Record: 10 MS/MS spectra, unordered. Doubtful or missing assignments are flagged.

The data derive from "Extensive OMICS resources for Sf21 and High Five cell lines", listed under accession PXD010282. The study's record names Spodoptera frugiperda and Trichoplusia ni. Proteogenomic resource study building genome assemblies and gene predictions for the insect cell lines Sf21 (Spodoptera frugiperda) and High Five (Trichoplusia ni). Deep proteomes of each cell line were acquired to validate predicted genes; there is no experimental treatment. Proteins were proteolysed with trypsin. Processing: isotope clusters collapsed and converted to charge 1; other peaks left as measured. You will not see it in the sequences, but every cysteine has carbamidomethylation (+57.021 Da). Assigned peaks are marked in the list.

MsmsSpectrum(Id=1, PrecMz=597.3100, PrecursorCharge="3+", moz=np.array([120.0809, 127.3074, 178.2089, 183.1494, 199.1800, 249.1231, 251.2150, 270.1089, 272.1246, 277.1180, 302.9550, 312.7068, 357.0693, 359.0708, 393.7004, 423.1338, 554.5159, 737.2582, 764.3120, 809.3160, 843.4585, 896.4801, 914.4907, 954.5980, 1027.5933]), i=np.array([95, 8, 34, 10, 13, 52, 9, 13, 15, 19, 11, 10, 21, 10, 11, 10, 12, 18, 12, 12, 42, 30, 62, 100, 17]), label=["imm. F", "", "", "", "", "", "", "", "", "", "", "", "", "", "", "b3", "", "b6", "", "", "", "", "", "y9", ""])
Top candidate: CFDAQDVPLLQATIAK (confidence 60%) / another sequence or form (confidence 40%)

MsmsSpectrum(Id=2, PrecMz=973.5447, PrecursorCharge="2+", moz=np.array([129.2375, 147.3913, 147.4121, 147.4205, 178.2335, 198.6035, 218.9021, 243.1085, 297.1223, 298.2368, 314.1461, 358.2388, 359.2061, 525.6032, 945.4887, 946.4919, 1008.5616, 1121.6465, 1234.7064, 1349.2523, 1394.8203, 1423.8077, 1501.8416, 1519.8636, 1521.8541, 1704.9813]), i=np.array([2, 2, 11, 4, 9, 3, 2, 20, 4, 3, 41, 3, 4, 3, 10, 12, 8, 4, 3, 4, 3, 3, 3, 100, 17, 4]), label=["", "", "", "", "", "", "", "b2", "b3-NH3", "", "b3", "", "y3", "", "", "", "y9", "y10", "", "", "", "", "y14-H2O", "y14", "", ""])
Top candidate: NQALPTSILGHTLLQPSR (confidence 90%)

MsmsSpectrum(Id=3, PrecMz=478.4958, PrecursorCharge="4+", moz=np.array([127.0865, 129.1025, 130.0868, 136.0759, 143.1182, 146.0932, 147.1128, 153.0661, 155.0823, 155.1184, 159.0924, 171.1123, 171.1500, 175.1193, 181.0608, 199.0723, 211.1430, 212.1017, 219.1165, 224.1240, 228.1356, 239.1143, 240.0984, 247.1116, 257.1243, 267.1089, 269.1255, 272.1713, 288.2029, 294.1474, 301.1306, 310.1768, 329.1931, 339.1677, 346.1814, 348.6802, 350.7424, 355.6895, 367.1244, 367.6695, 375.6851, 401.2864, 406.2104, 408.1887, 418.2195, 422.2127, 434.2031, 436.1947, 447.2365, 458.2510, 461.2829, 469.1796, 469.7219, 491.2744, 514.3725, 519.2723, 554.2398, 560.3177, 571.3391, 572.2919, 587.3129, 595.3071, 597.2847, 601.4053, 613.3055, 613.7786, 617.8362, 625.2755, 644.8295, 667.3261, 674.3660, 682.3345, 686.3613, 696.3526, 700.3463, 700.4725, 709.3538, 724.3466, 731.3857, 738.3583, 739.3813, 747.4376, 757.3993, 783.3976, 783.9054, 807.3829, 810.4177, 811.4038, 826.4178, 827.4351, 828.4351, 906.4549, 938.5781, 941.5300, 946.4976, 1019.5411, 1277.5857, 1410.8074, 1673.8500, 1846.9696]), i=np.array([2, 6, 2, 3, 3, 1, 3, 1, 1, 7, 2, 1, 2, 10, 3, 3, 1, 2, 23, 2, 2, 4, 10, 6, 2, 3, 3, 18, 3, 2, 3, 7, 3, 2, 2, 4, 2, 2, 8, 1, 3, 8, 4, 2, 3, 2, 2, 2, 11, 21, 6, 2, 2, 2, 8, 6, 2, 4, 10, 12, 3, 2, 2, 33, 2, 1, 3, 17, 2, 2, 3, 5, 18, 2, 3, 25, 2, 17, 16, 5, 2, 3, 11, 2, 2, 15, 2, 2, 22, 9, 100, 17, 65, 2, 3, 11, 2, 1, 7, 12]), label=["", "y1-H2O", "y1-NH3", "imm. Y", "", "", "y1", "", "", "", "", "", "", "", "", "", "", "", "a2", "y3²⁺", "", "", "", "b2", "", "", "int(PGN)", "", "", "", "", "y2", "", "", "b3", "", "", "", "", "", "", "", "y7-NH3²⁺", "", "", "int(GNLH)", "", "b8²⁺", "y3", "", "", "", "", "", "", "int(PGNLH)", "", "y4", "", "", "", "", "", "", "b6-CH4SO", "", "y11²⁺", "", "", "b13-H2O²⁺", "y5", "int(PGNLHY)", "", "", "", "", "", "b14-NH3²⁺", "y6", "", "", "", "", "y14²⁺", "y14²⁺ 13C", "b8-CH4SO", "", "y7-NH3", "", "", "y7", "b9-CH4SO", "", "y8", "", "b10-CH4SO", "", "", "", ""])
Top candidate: M[+15.9949]VVAMEHGVIPGNLHYK (confidence 99%)

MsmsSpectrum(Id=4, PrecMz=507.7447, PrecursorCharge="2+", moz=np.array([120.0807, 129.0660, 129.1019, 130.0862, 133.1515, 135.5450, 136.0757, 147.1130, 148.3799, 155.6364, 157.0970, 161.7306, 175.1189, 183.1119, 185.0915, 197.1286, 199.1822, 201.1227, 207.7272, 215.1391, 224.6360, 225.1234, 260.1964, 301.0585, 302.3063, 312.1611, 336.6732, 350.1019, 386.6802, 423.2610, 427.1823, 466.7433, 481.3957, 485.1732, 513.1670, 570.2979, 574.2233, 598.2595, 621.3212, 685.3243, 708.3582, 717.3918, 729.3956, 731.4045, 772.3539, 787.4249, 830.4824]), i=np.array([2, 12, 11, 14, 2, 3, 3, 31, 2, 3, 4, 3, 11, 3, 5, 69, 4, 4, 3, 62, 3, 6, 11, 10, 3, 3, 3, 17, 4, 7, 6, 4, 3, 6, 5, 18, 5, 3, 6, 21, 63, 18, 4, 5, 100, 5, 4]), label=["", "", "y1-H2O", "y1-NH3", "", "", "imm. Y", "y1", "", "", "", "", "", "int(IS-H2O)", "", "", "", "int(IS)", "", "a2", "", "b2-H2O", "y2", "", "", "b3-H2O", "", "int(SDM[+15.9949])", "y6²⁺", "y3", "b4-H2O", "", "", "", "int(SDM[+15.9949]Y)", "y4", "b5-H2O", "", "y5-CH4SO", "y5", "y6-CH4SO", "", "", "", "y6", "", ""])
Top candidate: EISDM[+15.9949]YLK (confidence 90%) / ELSDM[+15.9949]YLK (confidence 5%)
I/L variants: identical fragment masses.

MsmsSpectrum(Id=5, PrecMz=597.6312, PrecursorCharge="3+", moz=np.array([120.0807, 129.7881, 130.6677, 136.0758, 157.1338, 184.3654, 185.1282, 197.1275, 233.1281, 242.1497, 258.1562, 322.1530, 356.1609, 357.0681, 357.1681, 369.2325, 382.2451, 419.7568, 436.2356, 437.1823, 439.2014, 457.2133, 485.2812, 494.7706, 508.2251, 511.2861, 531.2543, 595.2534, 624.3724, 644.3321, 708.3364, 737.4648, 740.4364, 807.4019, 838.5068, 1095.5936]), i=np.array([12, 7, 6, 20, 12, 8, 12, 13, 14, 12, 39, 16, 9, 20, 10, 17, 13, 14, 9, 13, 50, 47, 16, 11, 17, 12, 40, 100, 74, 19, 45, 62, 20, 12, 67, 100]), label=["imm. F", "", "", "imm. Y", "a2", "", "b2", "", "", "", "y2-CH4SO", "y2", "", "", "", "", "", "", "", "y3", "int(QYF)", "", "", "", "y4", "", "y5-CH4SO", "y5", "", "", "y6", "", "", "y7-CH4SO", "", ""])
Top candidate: ALIQYFSPYLSADM[+15.9949]R (confidence 90%)

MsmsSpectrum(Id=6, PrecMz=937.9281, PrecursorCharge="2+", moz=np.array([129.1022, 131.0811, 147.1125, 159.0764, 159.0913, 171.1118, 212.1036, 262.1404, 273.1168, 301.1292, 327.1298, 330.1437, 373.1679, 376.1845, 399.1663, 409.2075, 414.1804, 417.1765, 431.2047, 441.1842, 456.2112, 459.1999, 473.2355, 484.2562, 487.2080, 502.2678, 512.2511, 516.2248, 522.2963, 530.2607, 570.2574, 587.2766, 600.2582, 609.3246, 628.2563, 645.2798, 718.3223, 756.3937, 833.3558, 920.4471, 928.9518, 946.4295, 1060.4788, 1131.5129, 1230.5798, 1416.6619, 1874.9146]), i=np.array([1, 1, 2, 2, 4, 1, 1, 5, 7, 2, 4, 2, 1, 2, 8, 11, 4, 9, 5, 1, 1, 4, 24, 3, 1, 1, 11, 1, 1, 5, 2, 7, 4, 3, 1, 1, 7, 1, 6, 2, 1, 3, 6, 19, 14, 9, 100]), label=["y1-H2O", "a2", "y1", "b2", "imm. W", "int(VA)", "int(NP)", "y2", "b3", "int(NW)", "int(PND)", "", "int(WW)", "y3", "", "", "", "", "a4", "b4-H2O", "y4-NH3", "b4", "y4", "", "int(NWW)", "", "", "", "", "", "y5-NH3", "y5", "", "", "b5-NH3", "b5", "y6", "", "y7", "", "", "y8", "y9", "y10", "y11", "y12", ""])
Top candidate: SANWWVANIDMNPNDK (confidence 99%)

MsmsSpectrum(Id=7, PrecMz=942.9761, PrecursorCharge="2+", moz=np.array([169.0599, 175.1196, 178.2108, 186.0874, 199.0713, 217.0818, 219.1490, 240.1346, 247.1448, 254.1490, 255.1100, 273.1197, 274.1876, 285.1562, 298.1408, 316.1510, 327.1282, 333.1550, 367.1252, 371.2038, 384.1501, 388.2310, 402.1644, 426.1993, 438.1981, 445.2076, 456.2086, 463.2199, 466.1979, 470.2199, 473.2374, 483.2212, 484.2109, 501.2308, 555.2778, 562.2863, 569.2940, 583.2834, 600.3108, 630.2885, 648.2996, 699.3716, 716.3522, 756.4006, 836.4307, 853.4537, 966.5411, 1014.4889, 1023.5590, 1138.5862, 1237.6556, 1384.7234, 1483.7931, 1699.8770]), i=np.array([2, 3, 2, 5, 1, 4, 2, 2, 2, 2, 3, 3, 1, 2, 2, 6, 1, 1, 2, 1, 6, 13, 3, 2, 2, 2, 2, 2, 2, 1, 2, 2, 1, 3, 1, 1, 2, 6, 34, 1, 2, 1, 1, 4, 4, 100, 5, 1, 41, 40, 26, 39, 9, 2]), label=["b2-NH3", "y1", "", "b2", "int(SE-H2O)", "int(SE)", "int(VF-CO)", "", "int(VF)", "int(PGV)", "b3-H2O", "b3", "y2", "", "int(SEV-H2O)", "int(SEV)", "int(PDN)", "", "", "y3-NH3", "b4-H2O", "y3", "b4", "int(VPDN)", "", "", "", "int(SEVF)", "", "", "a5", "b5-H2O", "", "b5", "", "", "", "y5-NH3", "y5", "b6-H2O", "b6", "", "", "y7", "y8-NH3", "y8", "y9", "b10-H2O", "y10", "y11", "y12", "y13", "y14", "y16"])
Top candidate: GQSEVFVDGLPGVPDNVR (confidence 99%)

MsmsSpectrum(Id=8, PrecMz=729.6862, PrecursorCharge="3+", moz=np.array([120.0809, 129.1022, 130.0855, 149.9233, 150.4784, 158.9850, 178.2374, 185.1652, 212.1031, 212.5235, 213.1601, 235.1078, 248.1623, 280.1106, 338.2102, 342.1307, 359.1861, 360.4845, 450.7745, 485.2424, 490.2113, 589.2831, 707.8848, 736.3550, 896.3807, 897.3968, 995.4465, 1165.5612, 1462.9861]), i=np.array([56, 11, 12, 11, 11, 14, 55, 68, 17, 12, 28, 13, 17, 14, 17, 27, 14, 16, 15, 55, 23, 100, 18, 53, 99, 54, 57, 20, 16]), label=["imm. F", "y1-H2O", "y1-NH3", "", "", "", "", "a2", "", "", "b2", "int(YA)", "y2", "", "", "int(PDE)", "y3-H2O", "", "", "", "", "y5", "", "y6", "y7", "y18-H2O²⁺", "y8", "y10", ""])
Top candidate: VLYAGAGTTGMGLVCFPDETK (confidence 90%)

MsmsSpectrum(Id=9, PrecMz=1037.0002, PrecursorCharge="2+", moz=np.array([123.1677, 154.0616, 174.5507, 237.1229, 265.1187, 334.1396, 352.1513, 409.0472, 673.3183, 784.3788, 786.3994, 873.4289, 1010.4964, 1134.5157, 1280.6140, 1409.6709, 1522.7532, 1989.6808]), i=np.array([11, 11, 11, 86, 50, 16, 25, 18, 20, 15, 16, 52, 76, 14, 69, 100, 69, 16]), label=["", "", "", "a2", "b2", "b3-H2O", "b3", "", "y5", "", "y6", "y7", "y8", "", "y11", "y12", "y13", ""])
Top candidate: TYSAQLEGNVHSLFSYEK (confidence 99%)

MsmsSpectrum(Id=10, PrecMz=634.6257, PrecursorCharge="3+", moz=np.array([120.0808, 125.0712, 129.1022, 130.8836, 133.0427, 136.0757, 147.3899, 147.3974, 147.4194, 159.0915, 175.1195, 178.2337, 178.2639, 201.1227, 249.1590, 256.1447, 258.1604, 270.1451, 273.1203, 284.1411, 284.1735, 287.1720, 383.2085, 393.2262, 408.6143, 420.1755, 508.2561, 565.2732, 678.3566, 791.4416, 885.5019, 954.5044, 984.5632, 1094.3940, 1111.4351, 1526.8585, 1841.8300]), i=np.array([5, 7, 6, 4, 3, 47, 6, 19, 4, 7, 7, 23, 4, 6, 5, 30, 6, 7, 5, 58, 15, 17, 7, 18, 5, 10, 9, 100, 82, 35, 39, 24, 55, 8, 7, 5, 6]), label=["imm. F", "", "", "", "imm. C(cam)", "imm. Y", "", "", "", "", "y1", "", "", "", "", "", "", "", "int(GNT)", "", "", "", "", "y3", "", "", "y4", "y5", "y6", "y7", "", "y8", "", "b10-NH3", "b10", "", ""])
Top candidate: ACGNLGNTCYLLGDFAR (confidence 90%)